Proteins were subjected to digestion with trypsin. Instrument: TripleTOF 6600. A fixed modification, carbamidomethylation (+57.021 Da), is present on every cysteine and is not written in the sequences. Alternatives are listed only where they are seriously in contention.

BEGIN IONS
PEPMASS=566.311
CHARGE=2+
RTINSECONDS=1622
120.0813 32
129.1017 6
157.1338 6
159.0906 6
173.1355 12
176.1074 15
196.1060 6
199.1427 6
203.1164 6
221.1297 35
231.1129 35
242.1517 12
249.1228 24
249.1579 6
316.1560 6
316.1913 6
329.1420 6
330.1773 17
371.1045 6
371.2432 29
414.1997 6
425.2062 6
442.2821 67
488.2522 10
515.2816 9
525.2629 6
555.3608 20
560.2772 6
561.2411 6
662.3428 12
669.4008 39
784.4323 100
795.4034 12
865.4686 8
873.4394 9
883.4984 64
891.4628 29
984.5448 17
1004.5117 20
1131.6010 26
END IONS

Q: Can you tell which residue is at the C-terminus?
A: The residue is arginine (R).

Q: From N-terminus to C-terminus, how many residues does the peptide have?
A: 10 residues long.

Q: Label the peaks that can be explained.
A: 120.0813 -> F immonium; 221.1297 -> a2; 231.1129 -> b2-H2O; 249.1228 -> b2; 330.1773 -> b3-H2O; 371.2432 -> y3; 414.1997 -> int DNIA; 442.2821 -> y4; 555.3608 -> y5; 669.4008 -> y6; 784.4323 -> y7; 883.4984 -> y8; 984.5448 -> y9

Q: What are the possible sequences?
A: FTVDNIAPVR, near certain, 99%

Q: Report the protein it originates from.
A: Auxin transport protein BIG (LOC101502201, A0A1S3DZE4), residues 1639 to 1648.